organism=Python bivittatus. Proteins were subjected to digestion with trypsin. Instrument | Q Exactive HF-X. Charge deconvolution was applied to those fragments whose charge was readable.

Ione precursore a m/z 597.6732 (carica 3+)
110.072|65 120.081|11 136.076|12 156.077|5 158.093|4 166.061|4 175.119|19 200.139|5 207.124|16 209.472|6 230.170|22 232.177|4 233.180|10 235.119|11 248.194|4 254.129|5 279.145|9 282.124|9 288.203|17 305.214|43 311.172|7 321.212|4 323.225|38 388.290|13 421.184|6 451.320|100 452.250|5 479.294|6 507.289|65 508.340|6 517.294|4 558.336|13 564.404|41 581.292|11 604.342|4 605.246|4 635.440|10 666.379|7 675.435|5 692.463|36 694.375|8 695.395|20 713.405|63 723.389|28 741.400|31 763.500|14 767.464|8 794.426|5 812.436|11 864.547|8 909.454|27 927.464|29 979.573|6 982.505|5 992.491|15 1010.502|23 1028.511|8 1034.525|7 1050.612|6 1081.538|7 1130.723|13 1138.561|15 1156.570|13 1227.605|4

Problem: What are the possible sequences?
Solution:
1. (tmtpro)-W(ox)PHADTAGAIK(tmtpro)	90%

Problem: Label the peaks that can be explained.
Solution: H immonium (110.07); PH-CO internal (207.12); PH internal (235.12); whole tag (305.21); PHAD internal (421.18); y_1 (451.32); a_1 (479.29); b_1 (507.29); y_8-NH3²⁺ (517.29); y_2 (564.40); b_2 (604.34); y_3 (635.44); y_4-NH3 (675.44); y_4 (692.46); a_3 (713.41); b_3-H2O (723.39); b_3 (741.40); y_5 (763.50); b_4-H2O (794.43); b_4 (812.44); y_6 (864.55); b_5-H2O (909.45); b_5 (927.46); y_7 (979.57); b_6-H2O (1010.50); b_6 (1028.51); y_8 (1050.61); b_7-H2O (1081.54); b_8-H2O (1138.56); b_8 (1156.57); b_9 (1227.61)

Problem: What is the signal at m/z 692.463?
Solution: That's y_4 at m/z 692.463, in other words the last 4 residues (GAIK), charge 1+.